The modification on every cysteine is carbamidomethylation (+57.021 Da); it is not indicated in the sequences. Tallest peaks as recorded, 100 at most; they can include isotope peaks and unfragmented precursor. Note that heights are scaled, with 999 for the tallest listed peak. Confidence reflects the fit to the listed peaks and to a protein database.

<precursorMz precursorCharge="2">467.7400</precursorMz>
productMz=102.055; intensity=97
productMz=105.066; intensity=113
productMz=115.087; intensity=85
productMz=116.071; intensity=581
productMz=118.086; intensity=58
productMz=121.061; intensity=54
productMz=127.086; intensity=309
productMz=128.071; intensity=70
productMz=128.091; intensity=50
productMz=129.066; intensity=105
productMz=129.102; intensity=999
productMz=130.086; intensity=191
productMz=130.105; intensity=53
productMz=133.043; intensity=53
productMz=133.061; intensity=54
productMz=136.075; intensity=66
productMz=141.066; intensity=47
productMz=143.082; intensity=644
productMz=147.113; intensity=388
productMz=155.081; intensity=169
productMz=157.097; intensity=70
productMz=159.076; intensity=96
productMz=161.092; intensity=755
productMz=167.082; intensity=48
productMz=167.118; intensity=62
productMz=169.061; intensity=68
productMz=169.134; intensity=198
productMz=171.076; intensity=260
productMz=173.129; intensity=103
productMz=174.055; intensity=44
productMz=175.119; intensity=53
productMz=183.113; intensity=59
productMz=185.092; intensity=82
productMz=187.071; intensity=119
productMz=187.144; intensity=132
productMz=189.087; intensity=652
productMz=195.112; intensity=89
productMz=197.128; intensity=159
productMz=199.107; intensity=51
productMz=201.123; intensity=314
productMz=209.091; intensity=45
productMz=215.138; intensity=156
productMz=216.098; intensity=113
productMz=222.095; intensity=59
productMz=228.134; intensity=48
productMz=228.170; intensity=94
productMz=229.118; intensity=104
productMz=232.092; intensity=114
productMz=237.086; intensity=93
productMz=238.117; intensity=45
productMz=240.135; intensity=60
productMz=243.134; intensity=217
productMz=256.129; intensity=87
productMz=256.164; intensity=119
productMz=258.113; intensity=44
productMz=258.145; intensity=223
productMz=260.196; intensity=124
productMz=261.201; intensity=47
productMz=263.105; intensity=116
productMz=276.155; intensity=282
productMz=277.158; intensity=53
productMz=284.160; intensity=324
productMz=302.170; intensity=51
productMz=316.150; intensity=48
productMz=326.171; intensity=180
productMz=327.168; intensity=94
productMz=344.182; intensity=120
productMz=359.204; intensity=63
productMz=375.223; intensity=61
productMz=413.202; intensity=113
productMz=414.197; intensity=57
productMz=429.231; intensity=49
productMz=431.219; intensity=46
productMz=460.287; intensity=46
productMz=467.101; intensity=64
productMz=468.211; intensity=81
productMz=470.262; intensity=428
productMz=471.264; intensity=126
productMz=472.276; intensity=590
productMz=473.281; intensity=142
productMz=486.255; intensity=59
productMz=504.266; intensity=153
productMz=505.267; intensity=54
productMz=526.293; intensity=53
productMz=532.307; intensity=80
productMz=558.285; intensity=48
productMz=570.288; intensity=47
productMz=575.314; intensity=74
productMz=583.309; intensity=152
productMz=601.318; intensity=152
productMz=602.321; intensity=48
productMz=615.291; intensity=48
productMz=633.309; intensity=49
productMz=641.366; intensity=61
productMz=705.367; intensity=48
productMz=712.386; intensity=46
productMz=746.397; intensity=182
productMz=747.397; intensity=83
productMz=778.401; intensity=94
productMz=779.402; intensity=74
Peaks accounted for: y1 147.113, y2 260.196, y3 375.223, y4 504.266, y5 633.309, y6 746.397, b2 189.087, b3 302.170, b4 431.219, y1-H2O 129.102, y1-NH3 130.086, y4-H2O 486.255, y5-H2O 615.291, b2-H2O 171.076, b3-H2O 284.160, b4-H2O 413.202, a2 161.092, int TIE-H2O 326.171, int TIE 344.182, immonium E 102.055, y1-H2O 13C 130.105, y2 13C 261.201, y4 13C 505.267, y6 13C 747.397
Proposed peptide: STIEEDLK [99%]
Mods: none
Elemental formula: C39H67N9O17
Calculated monoisotopic mass: 933.4655 Da
Intensity explained: 36%
Bond coverage: 6 of 7
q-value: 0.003
Protein: Signal-induced proliferation-associated 1-like protein 1 (SIPA1L1, O43166)
Neutral mass: 933.465 Da

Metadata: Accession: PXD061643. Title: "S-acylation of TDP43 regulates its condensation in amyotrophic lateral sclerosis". The sample material stems from Homo sapiens. Recorded for this sample: strain: SH-SY5Y; material: cells; genotype: TurboID-TDP43 wild type; extract: streptavidin pull-down. Digestion of the proteins employed trypsin. Acquisition: HCD on Q Exactive.